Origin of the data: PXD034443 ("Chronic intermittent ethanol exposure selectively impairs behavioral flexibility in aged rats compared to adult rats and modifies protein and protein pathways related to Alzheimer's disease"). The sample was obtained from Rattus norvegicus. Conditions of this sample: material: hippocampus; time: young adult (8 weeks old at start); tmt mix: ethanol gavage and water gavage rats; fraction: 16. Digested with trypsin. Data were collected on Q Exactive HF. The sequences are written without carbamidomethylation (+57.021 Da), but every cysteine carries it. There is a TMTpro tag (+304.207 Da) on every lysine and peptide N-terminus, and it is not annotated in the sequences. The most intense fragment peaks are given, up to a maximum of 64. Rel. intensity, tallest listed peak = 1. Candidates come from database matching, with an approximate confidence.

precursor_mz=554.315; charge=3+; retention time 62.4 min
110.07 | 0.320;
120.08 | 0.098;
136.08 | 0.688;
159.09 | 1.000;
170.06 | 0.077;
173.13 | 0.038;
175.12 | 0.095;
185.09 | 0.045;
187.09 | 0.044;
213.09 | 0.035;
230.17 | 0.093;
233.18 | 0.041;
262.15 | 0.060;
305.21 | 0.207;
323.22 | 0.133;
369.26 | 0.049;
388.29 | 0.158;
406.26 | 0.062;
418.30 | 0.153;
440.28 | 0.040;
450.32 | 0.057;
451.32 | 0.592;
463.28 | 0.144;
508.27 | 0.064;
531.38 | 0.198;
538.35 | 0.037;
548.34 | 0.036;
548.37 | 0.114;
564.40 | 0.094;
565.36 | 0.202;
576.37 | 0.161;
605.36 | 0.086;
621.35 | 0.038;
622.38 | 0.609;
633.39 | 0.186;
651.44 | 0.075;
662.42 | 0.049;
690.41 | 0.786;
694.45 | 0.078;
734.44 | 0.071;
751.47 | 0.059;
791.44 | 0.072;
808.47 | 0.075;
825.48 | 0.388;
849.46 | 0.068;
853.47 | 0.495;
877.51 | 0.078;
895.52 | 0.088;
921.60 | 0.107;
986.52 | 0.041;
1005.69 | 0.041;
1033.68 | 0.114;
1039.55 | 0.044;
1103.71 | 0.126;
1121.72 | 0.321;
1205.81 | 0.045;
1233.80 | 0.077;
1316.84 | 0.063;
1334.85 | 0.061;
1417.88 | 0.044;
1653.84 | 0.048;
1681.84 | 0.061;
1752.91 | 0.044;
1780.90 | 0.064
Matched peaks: 451.32 [y1+ +K], 565.36 [y2+ +N], 622.38 [y3+ +G], 406.26 [b1+ +T], 463.28 [b2+ +G], 576.37 [b3+ +L], 633.39 [b4+ +G], 690.41 [b5+ +G], 853.47 [b6+ +Y], 1039.55 [b7+ +W], 548.34 [y2-NH3+], 605.36 [y3-NH3+], 791.44 [y4-NH3+], 548.37 [a3+], 662.42 [a5+], 825.48 [a6+], 136.08 [Y immonium], 159.09 [W immonium], 305.21 [whole tag]
Ranked matches:
- TGLGGYWGNK (prob. 0.99)
Mods: only the fixed ones
Formula: C64[13C]14H119N15[15N]4O20
Calculated mass: 1659.9230 Da
Explained intensity: 61%
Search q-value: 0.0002
From protein: Phosphatidylinositol 4,5-bisphosphate 5-phosphatase A (Inpp5j, Q9JMC1)
Residues: 526-535
Organism: Rattus norvegicus
Measured neutral mass: 1659.923 Da